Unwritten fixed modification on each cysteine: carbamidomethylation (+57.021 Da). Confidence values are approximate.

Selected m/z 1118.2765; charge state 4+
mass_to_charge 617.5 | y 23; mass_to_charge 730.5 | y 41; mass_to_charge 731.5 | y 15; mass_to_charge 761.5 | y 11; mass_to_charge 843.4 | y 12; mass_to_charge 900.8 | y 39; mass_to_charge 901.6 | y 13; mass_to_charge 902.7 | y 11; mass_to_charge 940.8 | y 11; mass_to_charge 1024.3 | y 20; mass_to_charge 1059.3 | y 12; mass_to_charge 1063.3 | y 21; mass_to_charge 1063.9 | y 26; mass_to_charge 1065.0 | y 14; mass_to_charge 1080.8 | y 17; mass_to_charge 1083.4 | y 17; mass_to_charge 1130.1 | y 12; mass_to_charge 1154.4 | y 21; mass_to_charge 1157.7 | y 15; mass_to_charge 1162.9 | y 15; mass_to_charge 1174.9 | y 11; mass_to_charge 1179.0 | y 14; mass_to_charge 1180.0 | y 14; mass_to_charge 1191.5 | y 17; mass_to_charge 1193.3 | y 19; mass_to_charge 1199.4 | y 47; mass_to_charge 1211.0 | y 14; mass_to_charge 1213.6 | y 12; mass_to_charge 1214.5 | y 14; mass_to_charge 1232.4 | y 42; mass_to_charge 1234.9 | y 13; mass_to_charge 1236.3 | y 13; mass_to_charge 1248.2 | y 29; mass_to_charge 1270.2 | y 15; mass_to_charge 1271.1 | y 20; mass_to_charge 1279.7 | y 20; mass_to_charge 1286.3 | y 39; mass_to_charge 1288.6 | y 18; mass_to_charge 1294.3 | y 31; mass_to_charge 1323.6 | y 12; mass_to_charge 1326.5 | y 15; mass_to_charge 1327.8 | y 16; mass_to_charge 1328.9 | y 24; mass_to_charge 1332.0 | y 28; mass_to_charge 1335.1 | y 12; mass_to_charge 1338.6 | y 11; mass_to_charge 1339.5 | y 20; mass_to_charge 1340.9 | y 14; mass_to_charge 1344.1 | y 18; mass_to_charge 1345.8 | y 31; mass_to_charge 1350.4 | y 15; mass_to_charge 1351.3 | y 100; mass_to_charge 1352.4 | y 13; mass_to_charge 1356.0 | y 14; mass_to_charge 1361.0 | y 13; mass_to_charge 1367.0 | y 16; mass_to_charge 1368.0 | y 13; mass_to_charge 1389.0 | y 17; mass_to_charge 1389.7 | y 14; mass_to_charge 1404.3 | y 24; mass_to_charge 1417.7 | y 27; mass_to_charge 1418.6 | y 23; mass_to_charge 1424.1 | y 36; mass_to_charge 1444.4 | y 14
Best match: GYSLGNWVCAAKFESNFNTQATNRNTDGSTDYGILQINSR, 90%
Elemental formula: C191H289N57O66S; Share of listed intensity explained: 25%; From protein: Lysozyme C (LYZ, P00698); Protein positions: 40-79; Residues the ladder does not order: G1-E14, S15-N16, N18-T19, Q20-D27, T30-D31, G33-I34, Q36-R40
What each peak is: 730.5 [y6]; 900.8 [y8]; 1424.1 [y13]; 1063.9 [y9]; 617.5 [y5]; 1279.7 [y11]; 1344.1 [y24^2+]; 1367.0 [y12]; 1162.9 [y21^2+]; 731.5 [y6 isotope]; 1270.2 [y23^2+]; 1065.0 [y9 isotope]; 1444.4 [y26^2+]; 901.6 [y8 isotope]; 1368.0 [y12 isotope]; 761.5 [b7-17]

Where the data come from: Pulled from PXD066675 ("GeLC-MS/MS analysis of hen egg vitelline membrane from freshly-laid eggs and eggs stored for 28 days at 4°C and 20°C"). The sample was sourced from Gallus gallus. Sample conditions: strain: Lohmann Tradition laying hens; material: egg vitelline membrane; time: 28 days storage; treatment: storage at 4 °C. Digestion was done with trypsin. Spectrometer: LTQ Orbitrap Velos. Fragment masses are of low resolution, good to about 0.5 m/z.